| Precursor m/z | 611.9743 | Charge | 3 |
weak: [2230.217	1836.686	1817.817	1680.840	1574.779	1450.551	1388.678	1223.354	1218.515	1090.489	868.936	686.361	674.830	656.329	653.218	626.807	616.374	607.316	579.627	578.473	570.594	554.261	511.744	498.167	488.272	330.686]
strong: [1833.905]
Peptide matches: {"PGYKHAGTYDQKVQGGK": "90%"}
Formula: C81H124N24O25
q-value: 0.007
Source protein: Tubulin polymerization-promoting protein (Tppp, Q7TQD2)
Position in protein: 202-218
Fragment annotation: 616.374 = y(6); 1388.678 = y(13); 868.936 = y(16)++; 579.627 = y(16)+++; 1090.489 = b(10)

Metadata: The specimen is from Mus musculus. Measurement was carried out with no protease digestion. For these measurements the instrument was timsTOF Pro.